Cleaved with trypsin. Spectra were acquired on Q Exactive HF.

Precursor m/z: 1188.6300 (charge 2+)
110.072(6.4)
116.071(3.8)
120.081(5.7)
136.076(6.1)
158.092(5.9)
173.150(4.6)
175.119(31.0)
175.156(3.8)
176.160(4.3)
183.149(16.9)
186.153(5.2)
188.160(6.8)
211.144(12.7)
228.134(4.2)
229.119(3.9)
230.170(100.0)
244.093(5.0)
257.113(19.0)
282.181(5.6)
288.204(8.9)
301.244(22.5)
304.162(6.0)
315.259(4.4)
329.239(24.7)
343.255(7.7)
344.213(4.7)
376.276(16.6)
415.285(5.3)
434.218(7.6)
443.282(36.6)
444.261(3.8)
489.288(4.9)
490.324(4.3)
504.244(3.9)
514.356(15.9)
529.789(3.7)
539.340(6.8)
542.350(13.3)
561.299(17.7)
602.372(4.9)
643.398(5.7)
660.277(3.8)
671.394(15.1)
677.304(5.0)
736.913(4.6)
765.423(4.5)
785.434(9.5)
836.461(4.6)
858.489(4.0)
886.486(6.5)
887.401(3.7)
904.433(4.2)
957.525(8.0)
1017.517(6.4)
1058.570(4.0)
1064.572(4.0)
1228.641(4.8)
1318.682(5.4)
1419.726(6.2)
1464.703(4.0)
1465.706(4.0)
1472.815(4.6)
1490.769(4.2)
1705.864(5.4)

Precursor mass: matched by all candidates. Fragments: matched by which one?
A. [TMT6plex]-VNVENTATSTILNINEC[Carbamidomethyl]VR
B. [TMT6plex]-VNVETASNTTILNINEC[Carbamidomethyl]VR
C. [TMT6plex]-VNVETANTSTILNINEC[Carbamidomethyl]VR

A fits best. Matched b and y ions stand at 18 for A, 11 for B and 15 for C.

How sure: confident
Explained peaks: 175.119 is y1, 434.218 is y3, 677.304 is y5, 904.433 is y7, 1017.517 is y8, 1318.682 is y11, 1419.726 is y12, 1490.769 is y13, 1705.864 is y15, 329.239 is b1, 443.282 is b2, 542.350 is b3, 671.394 is b4, 785.434 is b5, 886.486 is b6, 957.525 is b7, 1058.570 is b8, 1472.815 is b12, 158.092 is y1-17, 660.277 is y5-17, 887.401 is y7-17, 1228.641 is b10-18, 301.244 is a1, 415.285 is a2, 514.356 is a3, 643.398 is a4, 858.489 is a6, 228.134 is int(LN), 229.119 is int(VE), 244.093 is int(EN), 230.170 is intact tag